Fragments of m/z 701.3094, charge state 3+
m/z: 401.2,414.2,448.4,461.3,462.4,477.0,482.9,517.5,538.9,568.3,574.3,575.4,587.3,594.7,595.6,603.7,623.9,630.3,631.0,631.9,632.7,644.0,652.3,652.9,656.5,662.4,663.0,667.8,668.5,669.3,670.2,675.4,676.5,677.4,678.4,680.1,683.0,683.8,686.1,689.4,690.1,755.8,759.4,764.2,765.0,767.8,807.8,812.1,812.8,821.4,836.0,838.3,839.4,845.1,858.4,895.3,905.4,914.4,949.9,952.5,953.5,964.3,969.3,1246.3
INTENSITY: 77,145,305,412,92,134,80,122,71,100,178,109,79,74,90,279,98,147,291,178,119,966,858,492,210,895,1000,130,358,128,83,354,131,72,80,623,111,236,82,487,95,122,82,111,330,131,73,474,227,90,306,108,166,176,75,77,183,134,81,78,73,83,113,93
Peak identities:
461.3	y3
574.3	y4
675.4	y5
838.3	y6
759.4	y13(2+)
845.1	y15(2+)
414.2	b5
858.4	b10
765.0	b16(2+)
914.4	b18(2+)
568.3	b7-NH3
623.9	b14-H2O(2+)
755.8	b16-H2O(2+)
905.4	b18-H2O(2+)
821.4	b17(2+) or y6-NH3
462.4	y3+i
676.5	y5+i
Call: GGADLGNGDTTCDSYTLWQK 90%
Modified residues: none | Theoretical neutral mass: 2100.9058 Da | Matched intensity: 20% | Precursor neutral mass: 2100.906 Da | Stretches of unproven order: G1-L5, G6-N7, G8-T10, T11-S14, Q19-K20

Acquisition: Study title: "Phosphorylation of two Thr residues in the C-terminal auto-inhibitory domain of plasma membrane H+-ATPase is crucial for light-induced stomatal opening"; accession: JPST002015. organism=Arabidopsis thaliana. The protease used was trypsin. Which instrument? LTQ Orbitrap. MS2 resolution: low (0.5 m/z tolerance).